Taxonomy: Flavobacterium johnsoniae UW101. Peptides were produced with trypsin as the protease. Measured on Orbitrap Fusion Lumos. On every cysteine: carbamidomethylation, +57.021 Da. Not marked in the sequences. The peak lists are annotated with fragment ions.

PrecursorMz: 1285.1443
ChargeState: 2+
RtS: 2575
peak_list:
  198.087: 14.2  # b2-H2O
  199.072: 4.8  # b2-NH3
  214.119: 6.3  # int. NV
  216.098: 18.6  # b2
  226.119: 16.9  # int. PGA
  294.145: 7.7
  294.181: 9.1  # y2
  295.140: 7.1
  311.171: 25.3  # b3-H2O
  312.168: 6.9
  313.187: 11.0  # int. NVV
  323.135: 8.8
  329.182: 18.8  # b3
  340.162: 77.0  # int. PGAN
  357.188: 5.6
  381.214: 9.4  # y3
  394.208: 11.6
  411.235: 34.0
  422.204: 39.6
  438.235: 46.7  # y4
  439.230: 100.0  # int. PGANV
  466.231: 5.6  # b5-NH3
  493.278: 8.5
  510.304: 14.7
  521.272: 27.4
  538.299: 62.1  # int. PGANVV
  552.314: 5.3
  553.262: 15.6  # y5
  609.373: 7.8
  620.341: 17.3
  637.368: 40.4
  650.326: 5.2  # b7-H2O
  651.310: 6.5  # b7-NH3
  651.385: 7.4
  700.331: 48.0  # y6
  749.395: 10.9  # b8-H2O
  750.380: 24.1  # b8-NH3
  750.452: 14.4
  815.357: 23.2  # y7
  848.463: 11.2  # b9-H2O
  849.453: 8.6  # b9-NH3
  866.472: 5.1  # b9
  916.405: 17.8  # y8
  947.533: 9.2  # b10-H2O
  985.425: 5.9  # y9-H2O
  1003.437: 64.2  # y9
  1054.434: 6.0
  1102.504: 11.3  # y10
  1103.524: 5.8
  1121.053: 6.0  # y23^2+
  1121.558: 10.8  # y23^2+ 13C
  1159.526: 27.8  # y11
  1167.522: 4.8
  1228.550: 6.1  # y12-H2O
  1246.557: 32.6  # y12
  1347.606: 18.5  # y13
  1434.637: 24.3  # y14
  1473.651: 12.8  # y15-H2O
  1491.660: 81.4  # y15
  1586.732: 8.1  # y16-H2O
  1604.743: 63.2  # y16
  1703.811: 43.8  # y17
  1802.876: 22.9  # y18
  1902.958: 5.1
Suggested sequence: QSIPGANVVVLGSTSGVSTDFDGSFK (almost certain)
Modifications: none | Formula: C112H177N29O40 | Explained intensity: 79% | Precursor neutral mass: 2568.274 Da